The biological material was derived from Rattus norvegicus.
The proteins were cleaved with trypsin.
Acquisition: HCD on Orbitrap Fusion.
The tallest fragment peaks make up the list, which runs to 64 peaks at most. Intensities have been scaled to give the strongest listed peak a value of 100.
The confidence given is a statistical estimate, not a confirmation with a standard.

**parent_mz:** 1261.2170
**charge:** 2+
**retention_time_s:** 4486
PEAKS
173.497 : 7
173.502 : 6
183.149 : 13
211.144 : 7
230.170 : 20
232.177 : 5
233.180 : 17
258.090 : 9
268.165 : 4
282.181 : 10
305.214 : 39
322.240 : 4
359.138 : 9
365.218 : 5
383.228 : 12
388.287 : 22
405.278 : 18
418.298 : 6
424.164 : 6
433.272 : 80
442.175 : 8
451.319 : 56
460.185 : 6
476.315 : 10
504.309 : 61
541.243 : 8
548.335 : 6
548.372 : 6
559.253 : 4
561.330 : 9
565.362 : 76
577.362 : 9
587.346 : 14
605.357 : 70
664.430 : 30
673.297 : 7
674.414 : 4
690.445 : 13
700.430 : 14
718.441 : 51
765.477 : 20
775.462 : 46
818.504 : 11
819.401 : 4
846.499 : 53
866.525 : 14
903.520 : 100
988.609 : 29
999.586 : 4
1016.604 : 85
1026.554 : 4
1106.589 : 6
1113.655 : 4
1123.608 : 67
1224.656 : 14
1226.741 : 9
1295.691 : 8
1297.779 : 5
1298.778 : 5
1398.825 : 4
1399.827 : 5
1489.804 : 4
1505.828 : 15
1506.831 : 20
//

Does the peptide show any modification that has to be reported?
Yes. Modification entry: a TMTpro tag on the N-terminus, carbamidomethylation on C14 and a TMTpro tag on K19.

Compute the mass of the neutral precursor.
With 1.00728 as the proton mass, (m/z − 1.00728) × 2 = 2520.419 Da.

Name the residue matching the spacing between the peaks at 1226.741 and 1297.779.
The spacing comes out at 71.038. That corresponds to alanine (A), residue mass 71.037.

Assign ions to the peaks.
y1 +K[+304.2071]: 451.319
y2 +N: 565.362
y3 +V: 664.430
y4 +T: 765.477
y5 +T: 866.525
y6 +C[+57.0215]: 1026.554
y7 +P: 1123.608
y8 +T: 1224.656
y9 +A: 1295.691
y11 +PI: 1505.828
b1 +[+304.2071]-Q: 433.272
b2 +A: 504.309
b3 +T: 605.357
b4 +L: 718.441
b5 +G: 775.462
b6 +A: 846.499
b7 +G: 903.520
b8 +L: 1016.604
b9 +P: 1113.655
b10 +I: 1226.741
b11 +A: 1297.779
b12 +T: 1398.825
y2-NH3: 548.335
y7-NH3: 1106.589
b3-H2O: 587.346
b4-H2O: 700.430
b8-NH3: 999.586
a1: 405.278
a2: 476.315
a3: 577.362
a4: 690.445
a6: 818.504
a8: 988.609
int(LP-CO): 183.149
int(LP): 211.144
int(PC[+57.0215]): 258.090
int(GLP): 268.165
int(PIA): 282.181
int(TPC[+57.0215]): 359.138
int(PIAT): 383.228
int(TPC[+57.0215]T): 460.185
int(PC[+57.0215]TTV): 559.253
int(PC[+57.0215]TTVN): 673.297
cleaved tag: 305.214
b11+i: 1298.778
b12+i: 1399.827
y11+i: 1506.831

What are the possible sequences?
1. [+304.2071]-QATLGAGLPIATPC[+57.0215]TTVNK[+304.2071] (confidence 99%)

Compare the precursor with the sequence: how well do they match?
Since the calculated m/z is 1261.2188, the error works out to -1.4 ppm.